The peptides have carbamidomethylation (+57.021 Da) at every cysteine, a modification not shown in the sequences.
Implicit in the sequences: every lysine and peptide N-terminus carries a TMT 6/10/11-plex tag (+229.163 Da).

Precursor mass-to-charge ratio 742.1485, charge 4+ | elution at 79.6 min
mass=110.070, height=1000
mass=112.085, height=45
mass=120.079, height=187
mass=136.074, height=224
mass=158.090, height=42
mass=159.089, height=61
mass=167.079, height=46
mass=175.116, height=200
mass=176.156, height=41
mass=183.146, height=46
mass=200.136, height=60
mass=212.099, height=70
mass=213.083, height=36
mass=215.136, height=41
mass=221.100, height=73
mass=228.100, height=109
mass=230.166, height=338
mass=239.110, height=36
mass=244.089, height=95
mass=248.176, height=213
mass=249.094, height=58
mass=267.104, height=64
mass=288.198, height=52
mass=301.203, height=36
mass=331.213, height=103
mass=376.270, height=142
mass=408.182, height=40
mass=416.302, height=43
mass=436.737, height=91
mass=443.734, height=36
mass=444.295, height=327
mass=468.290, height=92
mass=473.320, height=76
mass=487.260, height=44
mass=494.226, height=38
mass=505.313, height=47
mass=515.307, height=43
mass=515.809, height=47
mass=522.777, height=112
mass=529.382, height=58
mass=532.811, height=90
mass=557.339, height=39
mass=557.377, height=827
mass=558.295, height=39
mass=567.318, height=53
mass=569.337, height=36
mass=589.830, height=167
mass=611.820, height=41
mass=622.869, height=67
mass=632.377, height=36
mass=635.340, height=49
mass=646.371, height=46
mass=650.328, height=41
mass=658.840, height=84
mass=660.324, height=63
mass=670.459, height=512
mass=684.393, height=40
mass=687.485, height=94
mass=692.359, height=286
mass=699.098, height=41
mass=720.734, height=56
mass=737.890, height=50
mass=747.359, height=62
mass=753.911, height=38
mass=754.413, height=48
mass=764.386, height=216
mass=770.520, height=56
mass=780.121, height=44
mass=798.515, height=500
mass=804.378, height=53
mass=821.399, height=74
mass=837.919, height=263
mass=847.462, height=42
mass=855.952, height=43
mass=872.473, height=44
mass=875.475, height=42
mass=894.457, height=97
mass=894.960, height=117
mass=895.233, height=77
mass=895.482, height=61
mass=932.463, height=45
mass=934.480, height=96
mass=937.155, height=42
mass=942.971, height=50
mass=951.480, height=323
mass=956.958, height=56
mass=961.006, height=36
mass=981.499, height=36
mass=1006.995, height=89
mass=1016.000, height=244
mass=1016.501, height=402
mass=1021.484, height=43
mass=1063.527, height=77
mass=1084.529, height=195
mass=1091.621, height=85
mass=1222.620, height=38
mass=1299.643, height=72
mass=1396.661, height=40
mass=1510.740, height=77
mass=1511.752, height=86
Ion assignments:
ion	m/z
imm H	110.070
imm R-NH3	112.085
imm F	120.079
imm Y	136.074
y1-NH3	158.090
y1	175.116
int PN	212.099
whole tag	230.166
int HE-CO	239.110
int EN	244.089
int HE-H2O	249.094
int HE	267.104
b1	331.213
y3-NH3	408.182
a2	416.302
b2	444.295
b6++	468.290
int HENI	494.226
a3	529.382
b7++	532.811
b3	557.377
b8++	589.830
y5	635.340
b9++	646.371
y11-NH3++	650.328
y11++	658.840
b4	670.459
y6	692.359
precursor-NH3++++	737.890
y13++	764.386
a5	770.520
b5	798.515
y7-NH3	804.378
y7	821.399
y14++	837.919
y15++	894.457
y15++ isotope	894.960
y8	934.480
y16-NH3++	942.971
y16++	951.480
y17-H2O++	1006.995
y17++	1016.000
y17++ isotope	1016.501
y9	1063.527
y18++	1084.529
y11-NH3	1299.643
y13-NH3	1510.740
y13-NH3 isotope	1511.752
Hits:
1) TIIIQHENIFPNPRELEGPIYSR	0.99
Modified residues: only the fixed ones
Calculated mass: 2964.6024 Da
Mass error: -12.6 ppm
From protein: SLIT-ROBO Rho GTPase-activating protein 2 (Srgap2, Q91Z67)
Neutral mass: 2964.565 Da
Order taken from the database: P11-N12, P13-R14, P19-S22

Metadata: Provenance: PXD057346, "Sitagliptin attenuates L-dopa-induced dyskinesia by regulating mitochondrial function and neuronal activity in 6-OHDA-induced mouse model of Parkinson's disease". Organism(s): Mus musculus. Recorded for this sample: run type: fraction series; material: striatum; mixed conditions: vehicle + L-dopa and sitagliptin + L-dopa; fraction: fraction 11. Peptides were produced with trypsin as the protease. Spectra from Orbitrap Exploris 240, fragmentation method HCD.